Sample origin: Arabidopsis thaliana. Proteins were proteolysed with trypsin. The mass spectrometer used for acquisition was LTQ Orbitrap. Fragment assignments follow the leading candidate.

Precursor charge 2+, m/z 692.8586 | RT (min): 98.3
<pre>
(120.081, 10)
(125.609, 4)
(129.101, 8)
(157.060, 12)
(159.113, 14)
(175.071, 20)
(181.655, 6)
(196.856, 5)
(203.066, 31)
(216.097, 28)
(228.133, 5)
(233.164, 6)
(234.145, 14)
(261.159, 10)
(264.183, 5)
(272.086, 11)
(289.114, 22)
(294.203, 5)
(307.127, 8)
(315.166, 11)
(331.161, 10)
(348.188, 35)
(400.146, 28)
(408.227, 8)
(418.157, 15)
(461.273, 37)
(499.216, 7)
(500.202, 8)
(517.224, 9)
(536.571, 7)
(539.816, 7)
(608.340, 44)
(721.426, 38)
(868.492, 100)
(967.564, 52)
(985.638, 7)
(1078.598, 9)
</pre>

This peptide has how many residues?
It contains 12 residues.

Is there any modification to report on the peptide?
None to report.

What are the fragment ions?
234.145: y2, 348.188: y3, 461.273: y4, 608.340: y5, 721.426: y6, 868.492: y7, 967.564: y8, 203.066: b2, 418.157: b4, 517.224: b5, 129.101: y1-H2O, 331.161: y3-NH3, 1078.598: y9-NH3, 272.086: b3-H2O, 400.146: b4-H2O, 499.216: b5-H2O, 500.202: b5-NH3, 175.071: a2, 216.097: int. SQ, 228.133: int. QV, 233.164: int. FL-CO, 261.159: int. FL, 315.166: int. SQV, 408.227: int. FLF, 120.081: F immonium

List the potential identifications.
SDSQVFLFLNSK (very high)

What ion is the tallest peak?
At m/z 868.492 the ion is y7, which denotes the last 7 residues (FLFLNSK), charge 1+.

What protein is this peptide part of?
Large ribosomal subunit protein eL24z (RPL24A, Q42347), residues 26 to 37 (other genes whose proteins hold it: 4).